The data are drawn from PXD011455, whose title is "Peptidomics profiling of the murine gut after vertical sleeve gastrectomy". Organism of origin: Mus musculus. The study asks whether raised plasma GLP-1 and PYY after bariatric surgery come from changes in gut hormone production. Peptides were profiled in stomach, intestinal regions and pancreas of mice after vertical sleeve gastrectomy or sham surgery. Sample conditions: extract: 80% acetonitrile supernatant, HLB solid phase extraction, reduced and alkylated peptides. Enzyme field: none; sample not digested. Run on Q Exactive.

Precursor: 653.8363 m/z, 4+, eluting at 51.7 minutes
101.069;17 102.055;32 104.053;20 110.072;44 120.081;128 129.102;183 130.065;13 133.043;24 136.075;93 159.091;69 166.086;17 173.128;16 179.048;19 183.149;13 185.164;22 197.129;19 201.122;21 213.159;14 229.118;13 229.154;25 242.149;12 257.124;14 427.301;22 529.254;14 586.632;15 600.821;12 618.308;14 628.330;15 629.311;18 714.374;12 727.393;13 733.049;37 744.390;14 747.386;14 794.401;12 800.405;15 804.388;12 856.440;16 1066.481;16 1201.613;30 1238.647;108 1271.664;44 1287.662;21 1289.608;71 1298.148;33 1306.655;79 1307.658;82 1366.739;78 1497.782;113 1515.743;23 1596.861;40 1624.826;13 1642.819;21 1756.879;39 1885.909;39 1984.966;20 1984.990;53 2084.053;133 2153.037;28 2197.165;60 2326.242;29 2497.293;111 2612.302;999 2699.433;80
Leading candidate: DGDKLVVEC[+57.0215]VMKGVTSTRVYERA
Probability correct: 90%
Modifications: carbamidomethylation on C9
Intensity explained: 62%
Organism: Mus musculus
Interpreted peaks:
101.069;17 [unknown] 102.055;32 [immonium E] 104.053;20 [immonium M] 110.072;44 [unknown] 120.081;128 [unknown] 129.102;183 [unknown] 130.065;13 [unknown] 133.043;24 [immonium C(cam)] 136.075;93 [immonium Y] 159.091;69 [unknown] 166.086;17 [unknown] 173.128;16 [unknown] 179.048;19 [unknown] 183.149;13 [unknown] 185.164;22 [unknown] 197.129;19 [unknown] 201.122;21 [unknown] 213.159;14 [unknown] 229.118;13 [unknown] 229.154;25 [unknown] 242.149;12 [unknown] 257.124;14 [unknown] 427.301;22 [unknown] 529.254;14 [b5+] 586.632;15 [unknown] 600.821;12 [unknown] 618.308;14 [unknown] 628.330;15 [b6+] 629.311;18 [y16+++] 714.374;12 [unknown] 727.393;13 [b7+] 733.049;37 [y19+++] 744.390;14 [unknown] 747.386;14 [unknown] 794.401;12 [unknown] 800.405;15 [unknown] 804.388;12 [unknown] 856.440;16 [b8+] 1066.481;16 [unknown] 1201.613;30 [unknown] 1238.647;108 [y11+] 1271.664;44 [unknown] 1287.662;21 [unknown] 1289.608;71 [unknown] 1298.148;33 [unknown] 1306.655;79 [precursor++] 1307.658;82 [unknown] 1366.739;78 [y12+] 1497.782;113 [y13+] 1515.743;23 [unknown] 1596.861;40 [y14+] 1624.826;13 [unknown] 1642.819;21 [unknown] 1756.879;39 [y15+] 1885.909;39 [y16+] 1984.966;20 [unknown] 1984.990;53 [y17+] 2084.053;133 [y18+] 2153.037;28 [unknown] 2197.165;60 [y19+] 2326.242;29 [unknown] 2497.293;111 [y22+] 2612.302;999 [precursor+] 2699.433;80 [unknown]